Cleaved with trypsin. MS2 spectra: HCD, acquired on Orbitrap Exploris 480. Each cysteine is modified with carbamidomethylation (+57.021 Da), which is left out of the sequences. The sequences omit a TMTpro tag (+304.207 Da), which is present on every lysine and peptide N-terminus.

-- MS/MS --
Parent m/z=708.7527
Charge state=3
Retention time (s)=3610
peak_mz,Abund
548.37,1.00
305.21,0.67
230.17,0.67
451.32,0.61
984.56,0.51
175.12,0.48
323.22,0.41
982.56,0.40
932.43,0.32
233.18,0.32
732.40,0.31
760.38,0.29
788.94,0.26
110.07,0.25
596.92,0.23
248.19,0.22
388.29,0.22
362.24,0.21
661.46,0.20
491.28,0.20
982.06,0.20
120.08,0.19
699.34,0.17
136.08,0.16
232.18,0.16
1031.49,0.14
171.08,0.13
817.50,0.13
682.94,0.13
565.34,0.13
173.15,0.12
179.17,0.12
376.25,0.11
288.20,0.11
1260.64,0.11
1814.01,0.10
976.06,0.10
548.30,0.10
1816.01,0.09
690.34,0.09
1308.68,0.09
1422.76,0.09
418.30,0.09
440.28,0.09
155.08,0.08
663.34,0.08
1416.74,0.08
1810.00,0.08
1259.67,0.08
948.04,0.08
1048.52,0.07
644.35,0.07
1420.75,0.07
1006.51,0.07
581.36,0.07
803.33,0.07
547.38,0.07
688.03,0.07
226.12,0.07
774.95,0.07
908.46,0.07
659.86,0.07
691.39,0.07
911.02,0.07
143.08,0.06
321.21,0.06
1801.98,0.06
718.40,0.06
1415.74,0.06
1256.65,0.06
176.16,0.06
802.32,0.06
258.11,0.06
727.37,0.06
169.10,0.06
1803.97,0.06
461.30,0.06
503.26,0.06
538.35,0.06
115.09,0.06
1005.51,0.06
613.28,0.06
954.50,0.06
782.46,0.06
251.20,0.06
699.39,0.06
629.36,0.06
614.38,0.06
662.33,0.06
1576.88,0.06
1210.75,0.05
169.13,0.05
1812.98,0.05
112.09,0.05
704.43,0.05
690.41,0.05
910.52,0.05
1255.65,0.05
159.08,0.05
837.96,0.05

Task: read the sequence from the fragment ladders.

Converting the precursor at m/z 708.7527 (3+) to neutral mass gives 2123.236 Da.

y series (read from the C-terminus; start 19.018, water plus a proton):
y1 451.32: +432.30 = K(+304.21)
y2 548.37: +97.05 = P
y3 661.46: +113.09 = L/I
End of the y ladder to MH+: 1462.78 = unidentified residues

b ladder (N-terminus first), start = proton (1.007):
b1 362.24: +361.23 = G with the terminal +304.21
b2 491.28: +129.04 = E
b3 548.30: +57.02 = G
b5 760.38: +212.08 = tentatively D + P, order unknown
b7 932.43: +172.05 = tentatively D + G, order unknown
b8 1031.49: +99.06 = V
b10 1576.88: +545.39 = tentatively K(+304.21) + L/I, order unknown
The whole peptide (MH+ - H2O) lies 529.35 above the last b ion, matching tentatively K(+304.21) + P, order unknown

Between the cleavages of b 1031.49 and y 661.46, by the precursor mass: 432.30 = K(+304.21)

Partial sequence: GEG{212.08}{172.05}VKLPK. L stands for leucine or isoleucine, which have the same mass.

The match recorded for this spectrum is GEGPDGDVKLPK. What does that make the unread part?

The gap of 212.08 is PD, calculated 212.080.
The gap of 172.05 is GD, calculated 172.048.
The peptide's calculated mass is 2123.241 Da.

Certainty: 99%
Annotated peaks: 305.21: intact tag; 362.24: b1; 451.32: y1; 491.28: b2; 547.38: y4++; 548.30: b3; 548.37: y2; 596.92: y5++; 661.46: y3; 682.94: y7++; 704.43: int GDVK; 732.40: b9++; 760.38: b5; 788.94: b10++; 932.43: b7; 1031.49: b8; 1576.88: b10